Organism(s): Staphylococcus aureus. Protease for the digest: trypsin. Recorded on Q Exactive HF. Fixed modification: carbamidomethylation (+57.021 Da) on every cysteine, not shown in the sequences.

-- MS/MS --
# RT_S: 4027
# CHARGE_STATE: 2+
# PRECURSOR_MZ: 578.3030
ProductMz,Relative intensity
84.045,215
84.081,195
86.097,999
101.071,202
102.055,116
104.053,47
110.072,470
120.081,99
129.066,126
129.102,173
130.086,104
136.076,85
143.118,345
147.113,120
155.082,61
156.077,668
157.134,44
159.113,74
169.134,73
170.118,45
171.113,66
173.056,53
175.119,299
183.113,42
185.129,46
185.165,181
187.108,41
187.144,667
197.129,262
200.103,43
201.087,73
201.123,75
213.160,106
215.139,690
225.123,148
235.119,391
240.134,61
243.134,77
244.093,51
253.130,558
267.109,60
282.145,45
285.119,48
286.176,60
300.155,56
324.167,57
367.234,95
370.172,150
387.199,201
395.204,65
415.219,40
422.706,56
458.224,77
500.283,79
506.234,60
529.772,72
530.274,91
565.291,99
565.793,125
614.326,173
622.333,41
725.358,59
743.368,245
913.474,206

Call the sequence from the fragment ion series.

Precursor neutral mass is 1154.591 Da (m/z 578.3030, charge state 2+).

y ions read from the C-terminal end; the starting point is water plus a proton (19.018):
y1 175.119: +156.101 = R
y3 387.199: +212.080 = perhaps D + P (order unknown)
y4 500.283: +113.084 = L/I
y5 614.326: +114.043 = N
y6 743.368: +129.042 = E
y8 913.474: +170.106 = perhaps A + V, or G + L/I (order unknown)
Intact peptide (MH+) less the final y ion: 242.12 = perhaps E + L/I, or K + N (order unknown)

Reading from the N-terminal end, the b series starts at a proton (1.007):
b2 243.134: +242.127 = perhaps E + L/I, or K + N (order unknown)
b3 300.155: +57.021 = G

From b 300.155, y 743.368 and the neutral mass: 113.08 = L/I

Combined: <242.127>GLENL<212.080>R. These steps give only the mass of each gap. L is written for L/I.

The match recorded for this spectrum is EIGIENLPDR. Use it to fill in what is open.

EI accounts for the 242.127 gap (calc. 242.127).
PD accounts for the 212.080 gap (calc. 212.080).
Whole peptide: calculated 1154.593 Da, measured 1154.591.

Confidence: confident, 99%
Peaks accounted for: y1 at 175.119, y3 at 387.199, y4 at 500.283, y5 at 614.326, y6 at 743.368, y8 at 913.474, b2 at 243.134, b3 at 300.155, y3-NH3 at 370.172, y6-H2O at 725.358, b2-H2O at 225.123, b3-H2O at 282.145, a1 at 102.055, a2 at 215.139, imm. E-H2O at 84.045, imm. L/I at 86.097